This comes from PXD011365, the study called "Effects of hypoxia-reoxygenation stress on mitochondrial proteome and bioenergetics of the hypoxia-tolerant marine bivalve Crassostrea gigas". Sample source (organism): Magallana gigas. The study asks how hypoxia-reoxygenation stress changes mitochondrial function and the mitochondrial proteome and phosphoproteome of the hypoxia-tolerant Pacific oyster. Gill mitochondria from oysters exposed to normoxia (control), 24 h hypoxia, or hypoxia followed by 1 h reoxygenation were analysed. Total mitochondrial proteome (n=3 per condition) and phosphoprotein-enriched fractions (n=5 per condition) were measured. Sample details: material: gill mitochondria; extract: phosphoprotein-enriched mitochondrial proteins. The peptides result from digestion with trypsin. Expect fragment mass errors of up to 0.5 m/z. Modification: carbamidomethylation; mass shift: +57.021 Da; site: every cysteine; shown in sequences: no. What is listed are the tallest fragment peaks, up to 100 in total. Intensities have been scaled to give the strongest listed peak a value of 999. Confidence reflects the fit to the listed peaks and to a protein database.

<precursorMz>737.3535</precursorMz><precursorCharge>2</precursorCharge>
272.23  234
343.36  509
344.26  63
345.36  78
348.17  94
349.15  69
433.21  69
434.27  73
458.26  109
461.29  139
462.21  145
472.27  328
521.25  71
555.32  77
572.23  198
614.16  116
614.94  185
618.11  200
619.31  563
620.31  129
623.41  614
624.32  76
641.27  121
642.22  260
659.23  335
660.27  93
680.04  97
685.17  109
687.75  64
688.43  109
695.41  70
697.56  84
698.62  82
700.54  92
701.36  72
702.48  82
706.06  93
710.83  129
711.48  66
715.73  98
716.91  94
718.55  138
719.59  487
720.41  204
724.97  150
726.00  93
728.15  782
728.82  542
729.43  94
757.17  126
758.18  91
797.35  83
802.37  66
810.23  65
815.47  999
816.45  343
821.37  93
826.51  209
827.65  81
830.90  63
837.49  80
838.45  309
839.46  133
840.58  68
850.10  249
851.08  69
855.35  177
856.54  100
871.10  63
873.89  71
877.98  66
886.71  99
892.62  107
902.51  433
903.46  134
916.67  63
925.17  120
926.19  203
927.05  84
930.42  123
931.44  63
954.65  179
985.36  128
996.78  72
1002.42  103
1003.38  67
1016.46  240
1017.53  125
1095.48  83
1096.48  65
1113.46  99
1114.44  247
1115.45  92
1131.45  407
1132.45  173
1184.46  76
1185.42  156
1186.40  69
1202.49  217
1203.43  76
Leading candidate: DLNDNSPVFEAPR
Reliability: 0.99
Modified residues: none; Formula: C63H96N18O23; Theoretical neutral mass: 1472.6896 Da; Explained intensity: 48%; Cleavages seen: 8 of 12; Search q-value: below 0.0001; Measured neutral mass: 1472.692 Da
Identified fragments: 272.23 is y2, 472.27 is y4, 619.31 is y5, 815.47 is y7, 902.51 is y8, 1016.46 is y9, 623.41 is y11^2+, 680.04 is y12^2+, 458.26 is b4, 572.23 is b5, 659.23 is b6, 855.35 is b8, 1002.42 is b9, 1202.49 is b11, 555.32 is b5-NH3, 641.27 is b6-H2O, 642.22 is b6-NH3, 1113.46 is b10-H2O, 1114.44 is b10-NH3, 1184.46 is b11-H2O, 1131.45 is y10 or b10, 728.15 is p-H2O^2+, 620.31 is y5 M+1, 660.27 is b6 M+1, 816.45 is y7 M+1, 856.54 is b8 M+1, 903.46 is y8 M+1, 1003.38 is b9 M+1, 1017.53 is y9 M+1, 1115.45 is b10-NH3 M+1, 1203.43 is b11 M+1